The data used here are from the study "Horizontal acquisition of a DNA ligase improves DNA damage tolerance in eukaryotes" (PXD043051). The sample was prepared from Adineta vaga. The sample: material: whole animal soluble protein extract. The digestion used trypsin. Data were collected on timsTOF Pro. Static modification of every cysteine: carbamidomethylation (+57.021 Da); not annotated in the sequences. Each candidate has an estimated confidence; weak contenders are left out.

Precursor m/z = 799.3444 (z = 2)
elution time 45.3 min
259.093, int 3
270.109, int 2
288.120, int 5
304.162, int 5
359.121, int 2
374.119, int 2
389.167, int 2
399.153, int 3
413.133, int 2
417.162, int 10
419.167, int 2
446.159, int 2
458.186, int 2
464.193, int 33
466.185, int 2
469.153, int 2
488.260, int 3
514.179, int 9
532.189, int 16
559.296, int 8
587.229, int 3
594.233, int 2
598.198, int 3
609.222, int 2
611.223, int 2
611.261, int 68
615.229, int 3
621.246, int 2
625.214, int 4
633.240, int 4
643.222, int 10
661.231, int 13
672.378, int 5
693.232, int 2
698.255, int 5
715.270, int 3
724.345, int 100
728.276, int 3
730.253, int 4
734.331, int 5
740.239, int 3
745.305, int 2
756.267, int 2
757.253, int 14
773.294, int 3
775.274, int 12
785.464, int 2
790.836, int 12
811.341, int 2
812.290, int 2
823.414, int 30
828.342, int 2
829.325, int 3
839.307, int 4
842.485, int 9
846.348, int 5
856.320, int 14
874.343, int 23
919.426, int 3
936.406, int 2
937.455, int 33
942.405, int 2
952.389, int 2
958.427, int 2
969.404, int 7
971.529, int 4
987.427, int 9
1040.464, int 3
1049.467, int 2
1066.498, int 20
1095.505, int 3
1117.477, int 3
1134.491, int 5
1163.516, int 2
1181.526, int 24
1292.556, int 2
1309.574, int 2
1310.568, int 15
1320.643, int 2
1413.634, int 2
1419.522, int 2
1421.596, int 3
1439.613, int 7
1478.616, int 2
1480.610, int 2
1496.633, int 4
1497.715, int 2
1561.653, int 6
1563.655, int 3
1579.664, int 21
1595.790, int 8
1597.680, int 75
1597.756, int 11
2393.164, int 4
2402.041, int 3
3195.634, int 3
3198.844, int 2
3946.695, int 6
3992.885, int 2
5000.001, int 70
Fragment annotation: 304.162: y2+; 464.193: y3+; 611.261: y4+; 724.345: y5+; 823.414: y6+; 937.455: y7+; 1066.498: y8+; 1181.526: y9+; 1310.568: y10+; 1439.613: y11+; 1496.633: y12+; 288.120: b3+; 417.162: b4+; 532.189: b5+; 661.231: b6+; 775.274: b7+; 874.343: b8+; 987.427: b9+; 1134.491: b10+; 594.233: y4-NH3+; 1049.467: y8-NH3+; 1163.516: y9-H2O+; 1292.556: y10-H2O+; 1421.596: y11-H2O+; 1478.616: y12-H2O+; 270.109: b3-H2O+; 399.153: b4-H2O+; 514.179: b5-H2O+; 643.222: b6-H2O+; 1117.477: b10-NH3+; 389.167: a4+; 633.240: a6+; 846.348: a8+; 790.836: prec-NH3++; 1597.680: prec+; 259.093: internal-EE; 359.121: internal-DEN; 374.119: internal-EED; 458.186: internal-DENV
Assignment: TGEEDENVLFCER
ID confidence: 99%
Lower-ranked matches: none in contention
Elemental formula: C65H100N18O27S | Monoisotopic mass: 1596.6726 Da | Precursor error: +1.0 ppm | Explained intensity: 66% | Bond coverage: 11 of 12 | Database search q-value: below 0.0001 | Neutral mass: 1596.674 Da | Stretches of unproven order: E12-R13